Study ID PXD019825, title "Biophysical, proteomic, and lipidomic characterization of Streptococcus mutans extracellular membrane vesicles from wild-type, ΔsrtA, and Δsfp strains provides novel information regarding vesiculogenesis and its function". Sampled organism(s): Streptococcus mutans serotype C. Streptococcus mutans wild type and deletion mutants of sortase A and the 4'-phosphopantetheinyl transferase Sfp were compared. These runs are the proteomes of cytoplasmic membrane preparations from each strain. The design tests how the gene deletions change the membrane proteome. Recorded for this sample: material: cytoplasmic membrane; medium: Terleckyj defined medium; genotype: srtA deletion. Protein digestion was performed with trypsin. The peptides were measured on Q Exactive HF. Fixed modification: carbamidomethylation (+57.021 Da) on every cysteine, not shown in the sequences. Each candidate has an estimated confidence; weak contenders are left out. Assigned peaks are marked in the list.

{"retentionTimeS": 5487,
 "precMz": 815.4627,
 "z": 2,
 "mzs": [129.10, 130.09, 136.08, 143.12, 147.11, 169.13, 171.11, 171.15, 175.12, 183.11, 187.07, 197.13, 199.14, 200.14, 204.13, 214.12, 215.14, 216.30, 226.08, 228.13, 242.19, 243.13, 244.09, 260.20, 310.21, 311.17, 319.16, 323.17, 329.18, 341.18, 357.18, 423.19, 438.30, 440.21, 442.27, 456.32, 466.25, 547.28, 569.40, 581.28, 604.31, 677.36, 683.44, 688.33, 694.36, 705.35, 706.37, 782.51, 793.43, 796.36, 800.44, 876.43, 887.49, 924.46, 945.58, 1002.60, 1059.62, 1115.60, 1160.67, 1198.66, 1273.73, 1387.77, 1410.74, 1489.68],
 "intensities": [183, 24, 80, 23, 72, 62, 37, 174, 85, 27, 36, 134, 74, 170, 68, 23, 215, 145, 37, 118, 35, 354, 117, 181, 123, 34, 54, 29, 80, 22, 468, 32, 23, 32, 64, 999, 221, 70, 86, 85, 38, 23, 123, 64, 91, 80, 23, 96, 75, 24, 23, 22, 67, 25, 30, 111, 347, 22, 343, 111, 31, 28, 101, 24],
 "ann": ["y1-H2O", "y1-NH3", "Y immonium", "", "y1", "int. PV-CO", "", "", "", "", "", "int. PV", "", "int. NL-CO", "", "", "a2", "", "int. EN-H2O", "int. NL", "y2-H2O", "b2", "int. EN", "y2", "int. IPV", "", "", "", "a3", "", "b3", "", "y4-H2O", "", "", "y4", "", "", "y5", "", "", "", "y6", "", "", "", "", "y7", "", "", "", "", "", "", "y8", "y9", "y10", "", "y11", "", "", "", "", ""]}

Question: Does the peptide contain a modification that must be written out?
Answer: No modification to report.

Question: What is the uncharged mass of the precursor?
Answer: That works out to 1628.911 Da: (m/z − 1.00728) × 2.

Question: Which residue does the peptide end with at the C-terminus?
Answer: Lysine, symbol K.

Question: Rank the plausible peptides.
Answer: IENLTGGYVNIPVLK (prob. 0.99)

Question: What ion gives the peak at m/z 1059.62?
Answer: Identity of m/z 1059.62: y10 - the last 10 residues (GGYVNIPVLK), charge 1+.

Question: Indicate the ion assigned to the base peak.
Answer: mz=456.32; ion=y4; description=the last 4 residues (PVLK), charge 1+